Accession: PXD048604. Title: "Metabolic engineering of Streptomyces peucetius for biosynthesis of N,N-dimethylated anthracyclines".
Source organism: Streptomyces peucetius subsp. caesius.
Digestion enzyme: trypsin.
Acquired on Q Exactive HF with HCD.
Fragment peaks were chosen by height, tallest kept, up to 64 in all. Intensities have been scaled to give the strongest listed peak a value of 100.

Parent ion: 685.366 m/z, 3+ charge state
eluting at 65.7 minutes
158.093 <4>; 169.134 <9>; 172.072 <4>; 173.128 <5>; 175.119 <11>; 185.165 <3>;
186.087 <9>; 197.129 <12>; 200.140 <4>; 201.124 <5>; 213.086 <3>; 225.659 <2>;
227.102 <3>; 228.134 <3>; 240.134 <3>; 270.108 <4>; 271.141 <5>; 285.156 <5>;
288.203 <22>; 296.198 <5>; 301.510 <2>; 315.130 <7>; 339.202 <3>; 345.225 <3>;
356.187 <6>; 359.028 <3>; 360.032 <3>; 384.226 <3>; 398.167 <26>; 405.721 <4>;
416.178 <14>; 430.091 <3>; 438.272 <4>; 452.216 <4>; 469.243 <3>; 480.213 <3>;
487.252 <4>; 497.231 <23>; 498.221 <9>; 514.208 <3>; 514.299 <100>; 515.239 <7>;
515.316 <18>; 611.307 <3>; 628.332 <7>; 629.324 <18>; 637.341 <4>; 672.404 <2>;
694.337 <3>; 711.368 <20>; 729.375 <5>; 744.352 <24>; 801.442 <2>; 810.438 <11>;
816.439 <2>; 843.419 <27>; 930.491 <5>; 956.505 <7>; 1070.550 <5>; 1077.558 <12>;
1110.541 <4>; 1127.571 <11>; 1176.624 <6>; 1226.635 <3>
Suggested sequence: [Carbamidomethyl]-AGETVITVVGNLVDDPELR
Confidence in the match: 70%
Runners-up: something else (confidence 30%)
Observed mass: 2053.076 Da
Assigned peaks:
158.093 <4> (a2); 169.134 <9> (unassigned); 172.072 <4> (internal GN); 173.128 <5> (internal TV-CO); 175.119 <11> (y1); 185.165 <3> (unassigned);
186.087 <9> (b2); 197.129 <12> (unassigned); 200.140 <4> (internal NL-CO); 201.124 <5> (internal TV); 213.086 <3> (internal DP); 225.659 <2> (unassigned);
227.102 <3> (internal PE); 228.134 <3> (internal NL); 240.134 <3> (unassigned); 270.108 <4> (unassigned); 271.141 <5> (internal VGN); 285.156 <5> (internal GNL);
288.203 <22> (y2); 296.198 <5> (unassigned); 301.510 <2> (unassigned); 315.130 <7> (b3); 339.202 <3> (unassigned); 345.225 <3> (unassigned);
356.187 <6> (unassigned); 359.028 <3> (unassigned); 360.032 <3> (unassigned); 384.226 <3> (internal VGNL); 398.167 <26> (b4-H2O); 405.721 <4> (unassigned);
416.178 <14> (b4); 430.091 <3> (unassigned); 438.272 <4> (unassigned); 452.216 <4> (unassigned); 469.243 <3> (unassigned); 480.213 <3> (unassigned);
487.252 <4> (unassigned); 497.231 <23> (b5-H2O); 498.221 <9> (unassigned); 514.208 <3> (unassigned); 514.299 <100> (y4); 515.239 <7> (unassigned);
515.316 <18> (unassigned); 611.307 <3> (y5-H2O); 628.332 <7> (b6); 629.324 <18> (y5); 637.341 <4> (unassigned); 672.404 <2> (unassigned);
694.337 <3> (unassigned); 711.368 <20> (b7-H2O); 729.375 <5> (b7); 744.352 <24> (y6); 801.442 <2> (unassigned); 810.438 <11> (b8-H2O);
816.439 <2> (unassigned); 843.419 <27> (y7); 930.491 <5> (unassigned); 956.505 <7> (y8); 1070.550 <5> (y9); 1077.558 <12> (unassigned);
1110.541 <4> (y10-NH3); 1127.571 <11> (y10); 1176.624 <6> (unassigned); 1226.635 <3> (y11)